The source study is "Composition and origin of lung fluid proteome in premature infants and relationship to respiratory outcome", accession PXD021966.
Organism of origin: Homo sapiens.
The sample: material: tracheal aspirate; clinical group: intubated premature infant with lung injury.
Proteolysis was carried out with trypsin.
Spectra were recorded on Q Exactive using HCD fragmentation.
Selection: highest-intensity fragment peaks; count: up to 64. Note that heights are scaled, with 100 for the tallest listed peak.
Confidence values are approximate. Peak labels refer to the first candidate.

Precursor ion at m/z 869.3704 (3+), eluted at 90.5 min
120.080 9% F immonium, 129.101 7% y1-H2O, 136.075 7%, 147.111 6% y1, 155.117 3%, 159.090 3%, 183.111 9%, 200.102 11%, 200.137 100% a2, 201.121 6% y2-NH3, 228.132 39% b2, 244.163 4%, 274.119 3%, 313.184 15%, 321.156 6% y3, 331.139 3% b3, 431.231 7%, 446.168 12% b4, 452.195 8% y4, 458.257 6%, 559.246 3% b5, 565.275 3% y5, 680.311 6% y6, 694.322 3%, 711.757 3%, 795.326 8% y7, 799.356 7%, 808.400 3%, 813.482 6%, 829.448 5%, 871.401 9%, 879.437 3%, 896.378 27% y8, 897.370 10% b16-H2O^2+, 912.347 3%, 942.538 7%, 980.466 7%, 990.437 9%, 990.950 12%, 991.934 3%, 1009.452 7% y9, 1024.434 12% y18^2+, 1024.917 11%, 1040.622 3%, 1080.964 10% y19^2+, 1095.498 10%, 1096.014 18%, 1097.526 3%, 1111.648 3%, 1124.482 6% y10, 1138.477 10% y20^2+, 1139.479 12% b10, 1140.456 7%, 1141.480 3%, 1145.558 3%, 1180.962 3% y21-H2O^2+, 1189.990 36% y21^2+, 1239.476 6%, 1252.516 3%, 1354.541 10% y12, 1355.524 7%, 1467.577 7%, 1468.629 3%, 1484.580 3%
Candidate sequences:
- NICDISCDKFLDDDITDDIMCAK	high
Modifications: none; Theoretical neutral mass: 2605.1056 Da; Precursor error: -6.2 ppm; Matched intensity: 60%; Bonds covered: 15 of 22; Protein's organism: Homo sapiens; Precursor neutral mass: 2605.089 Da